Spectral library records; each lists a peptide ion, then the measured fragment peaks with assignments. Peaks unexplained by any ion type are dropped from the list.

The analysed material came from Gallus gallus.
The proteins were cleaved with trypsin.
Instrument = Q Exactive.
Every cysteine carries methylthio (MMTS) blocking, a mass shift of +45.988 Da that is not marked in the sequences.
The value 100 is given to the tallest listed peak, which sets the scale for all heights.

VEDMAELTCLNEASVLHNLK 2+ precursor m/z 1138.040
104.052 | 6 = M immonium; 110.072 | 11 = H immonium; 129.102 | 7 = y1-H2O+
147.113 | 10 = y1+; 203.084 | 8 = internal MA; 219.079 | 7 = internal DM-CO
229.119 | 19 = b2+; 245.077 | 10 = internal ED; 247.075 | 14 = internal DM
252.109 | 13 = internal HN; 314.169 | 10 = internal AEL; 318.113 | 16 = internal DMA
332.128 | 15 = internal MAE; 344.146 | 89 = b3+; 365.193 | 10 = internal LHN
374.239 | 23 = y3+; 447.151 | 34 = internal EDMA; 475.191 | 10 = b4+
511.299 | 62 = y4+; 518.230 | 8 = a5+; 546.222 | 23 = b5+
624.383 | 48 = y5+; 675.265 | 25 = b6+; 723.453 | 13 = y6+
788.346 | 12 = b7+; 810.486 | 24 = y7+; 856.421 | 6 = y15-H2O++
871.383 | 5 = b8-H2O+; 881.520 | 31 = y8+; 889.394 | 7 = b8+
1010.555 | 20 = y9+; 1107.573 | 7 = y10-NH3+; 1124.607 | 49 = y10+
1237.690 | 30 = y11+; 1386.688 | 62 = y12+; 1470.705 | 16 = y13-NH3+
1487.733 | 100 = y13+; 1600.819 | 51 = y14+; 1729.865 | 31 = y15+
Confidence: secure, 99%

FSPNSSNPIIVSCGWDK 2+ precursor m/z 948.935
120.081 | 25 = F immonium; 147.113 | 13 = y1+; 159.092 | 15 = W immonium
207.113 | 10 = a2+; 212.103 | 39 = internal PN; 235.109 | 6 = b2+
244.130 | 4 = y2-H2O+; 262.136 | 16 = y2+; 281.125 | 9 = internal SPN-H2O
299.135 | 25 = internal SPN; 386.166 | 9 = internal SPNS; 500.209 | 19 = internal PNSSN
505.241 | 11 = y4+; 654.236 | 13 = y5+; 741.268 | 58 = y6+
831.884 | 27 = y15++; 840.339 | 42 = y7+; 953.417 | 29 = y8+
1066.503 | 11 = y9+; 1163.559 | 100 = y10+; 1277.597 | 16 = y11+
1364.626 | 12 = y12+; 1451.655 | 17 = y13+
Confidence: secure, 99%

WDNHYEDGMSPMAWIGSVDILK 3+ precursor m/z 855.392
104.053 | 27 = M immonium; 110.072 | 32 = H immonium; 136.076 | 67 = Y immonium
147.110 | 23 = y1+; 159.091 | 97 = W immonium; 260.196 | 19 = y2+
359.156 | 18 = internal GSVD; 373.281 | 10 = y3+; 486.217 | 8 = internal PMAW
488.309 | 13 = y4+; 553.211 | 7 = b4+; 609.219 | 15 = b10-H2O++
658.244 | 13 = b11-NH3++; 666.752 | 29 = b11++; 674.411 | 13 = y6+
716.271 | 18 = b5+; 731.429 | 100 = y7+; 844.512 | 64 = y8+
960.341 | 11 = b7+; 1017.370 | 15 = b8+; 1030.593 | 44 = y9+
1101.628 | 30 = y10+; 1148.407 | 20 = b9+; 1217.432 | 41 = b10-H2O+
1235.437 | 35 = b10+; 1534.553 | 23 = b13+
Confidence: secure, 99%

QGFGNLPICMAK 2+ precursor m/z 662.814
104.053 | 12 = M immonium; 120.081 | 100 = F immonium; 147.113 | 34 = y1+
186.088 | 60 = b2+; 201.121 | 7 = y2-NH3+; 218.150 | 19 = y2+
316.128 | 16 = b3-NH3+; 319.140 | 11 = internal FGN; 333.156 | 6 = b3+
349.189 | 9 = y3+; 360.140 | 14 = internal PIC; 487.195 | 11 = b5-NH3+
491.183 | 6 = internal PICM; 498.184 | 20 = y4+; 708.325 | 56 = y6+
821.409 | 12 = y7+; 992.477 | 10 = y9+
Confidence: secure, 99%